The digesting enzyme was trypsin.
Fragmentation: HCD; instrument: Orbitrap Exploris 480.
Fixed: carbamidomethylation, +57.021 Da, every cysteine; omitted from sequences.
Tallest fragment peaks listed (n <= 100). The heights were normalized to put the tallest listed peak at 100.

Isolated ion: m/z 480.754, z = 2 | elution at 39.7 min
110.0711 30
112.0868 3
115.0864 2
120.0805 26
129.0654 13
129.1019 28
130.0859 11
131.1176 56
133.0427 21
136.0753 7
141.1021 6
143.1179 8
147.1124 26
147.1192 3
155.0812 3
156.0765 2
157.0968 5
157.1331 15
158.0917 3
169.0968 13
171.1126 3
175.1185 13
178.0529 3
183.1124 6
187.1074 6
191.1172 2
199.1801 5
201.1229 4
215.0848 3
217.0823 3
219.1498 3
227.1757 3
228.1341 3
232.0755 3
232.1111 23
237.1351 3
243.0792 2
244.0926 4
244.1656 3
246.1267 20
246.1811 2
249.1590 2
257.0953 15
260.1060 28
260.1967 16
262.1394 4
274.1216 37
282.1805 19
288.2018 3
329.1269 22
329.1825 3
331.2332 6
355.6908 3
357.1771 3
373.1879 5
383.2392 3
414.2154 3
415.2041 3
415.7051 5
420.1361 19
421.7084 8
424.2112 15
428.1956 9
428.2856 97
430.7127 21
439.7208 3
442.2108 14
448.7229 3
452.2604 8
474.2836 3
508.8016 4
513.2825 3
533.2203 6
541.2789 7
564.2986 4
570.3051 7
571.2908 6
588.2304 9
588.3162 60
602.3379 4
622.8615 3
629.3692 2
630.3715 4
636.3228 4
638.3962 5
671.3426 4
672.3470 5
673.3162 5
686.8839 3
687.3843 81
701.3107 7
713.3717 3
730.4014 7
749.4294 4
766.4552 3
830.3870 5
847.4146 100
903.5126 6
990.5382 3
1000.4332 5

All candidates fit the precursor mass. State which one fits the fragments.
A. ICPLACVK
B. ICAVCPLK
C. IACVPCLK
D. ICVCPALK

D. Matched b and y ions per candidate: 6 for A, 7 for B, 6 for C and 12 for D.

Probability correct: 99%
Assignments: 147.1124 y1 | 260.1967 y2 | 331.2332 y3 | 428.2856 y4 | 588.3162 y5 | 687.3843 y6 | 847.4146 y7 | 424.2112 y7^2+ | 274.1216 b2 | 373.1879 b3 | 533.2203 b4 | 701.3107 b6 | 129.1019 y1-18 | 130.0859 y1-17 | 571.2908 y5-17 | 830.3870 y7-17 | 246.1267 a2 | 673.3162 a6 | 141.1021 internal PA-28 | 169.0968 internal PA | 232.1111 internal CV-28 | 260.1060 internal CV | 282.1805 internal PAL | 329.1269 internal CPA | 420.1361 internal CVC | 428.1956 internal VCPA | 442.2108 internal CPAL | 133.0427 C(cam) immonium